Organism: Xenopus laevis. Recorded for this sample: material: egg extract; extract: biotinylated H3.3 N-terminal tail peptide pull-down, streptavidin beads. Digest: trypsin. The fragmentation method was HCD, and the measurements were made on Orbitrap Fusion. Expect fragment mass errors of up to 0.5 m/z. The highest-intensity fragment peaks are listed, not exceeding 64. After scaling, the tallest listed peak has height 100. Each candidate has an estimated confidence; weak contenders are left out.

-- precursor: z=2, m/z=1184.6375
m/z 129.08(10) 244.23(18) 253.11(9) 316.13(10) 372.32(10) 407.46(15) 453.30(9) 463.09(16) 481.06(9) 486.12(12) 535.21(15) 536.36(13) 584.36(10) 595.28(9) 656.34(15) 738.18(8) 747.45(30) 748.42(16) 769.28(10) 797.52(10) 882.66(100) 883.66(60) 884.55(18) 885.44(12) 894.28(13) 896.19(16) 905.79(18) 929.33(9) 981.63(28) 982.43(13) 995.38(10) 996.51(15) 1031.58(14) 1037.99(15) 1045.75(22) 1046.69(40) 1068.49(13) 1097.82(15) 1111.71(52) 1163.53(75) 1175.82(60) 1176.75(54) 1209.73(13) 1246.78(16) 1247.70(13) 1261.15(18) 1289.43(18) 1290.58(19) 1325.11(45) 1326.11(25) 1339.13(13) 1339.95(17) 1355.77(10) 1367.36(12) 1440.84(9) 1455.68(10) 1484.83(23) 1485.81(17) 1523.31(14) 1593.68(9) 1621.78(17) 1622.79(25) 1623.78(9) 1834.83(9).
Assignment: RELQELVQYPVEHPDKFLK (very strong)
PTMs: none | Formula: C109H170N28O31 | Monoisotopic mass: 2367.2587 Da | Cleavages seen: 10 of 18
Peaks accounted for:
m/z 129.08(10) [a1 or y1-H2O] 244.23(18) [?] 253.11(9) [?] 316.13(10) [?] 372.32(10) [?] 407.46(15) [y3] 453.30(9) [?] 463.09(16) [?] 481.06(9) [?] 486.12(12) [?] 535.21(15) [y4] 536.36(13) [?] 584.36(10) [?] 595.28(9) [?] 656.34(15) [b5] 738.18(8) [?] 747.45(30) [y6] 748.42(16) [y6 isotope] 769.28(10) [b6] 797.52(10) [?] 882.66(100) [?] 883.66(60) [?] 884.55(18) [?] 885.44(12) [?] 894.28(13) [?] 896.19(16) [?] 905.79(18) [?] 929.33(9) [?] 981.63(28) [b16 2+] 982.43(13) [?] 995.38(10) [?] 996.51(15) [b8] 1031.58(14) [?] 1037.99(15) [?] 1045.75(22) [?] 1046.69(40) [?] 1068.49(13) [?] 1097.82(15) [y18-H2O 2+] 1111.71(52) [b18 2+] 1163.53(75) [?] 1175.82(60) [parent-H2O 2+] 1176.75(54) [?] 1209.73(13) [y10] 1246.78(16) [?] 1247.70(13) [?] 1261.15(18) [?] 1289.43(18) [?] 1290.58(19) [?] 1325.11(45) [?] 1326.11(25) [?] 1339.13(13) [?] 1339.95(17) [?] 1355.77(10) [b11] 1367.36(12) [?] 1440.84(9) [?] 1455.68(10) [?] 1484.83(23) [b12] 1485.81(17) [b12 isotope] 1523.31(14) [?] 1593.68(9) [?] 1621.78(17) [b13] 1622.79(25) [?] 1623.78(9) [?] 1834.83(9) [?].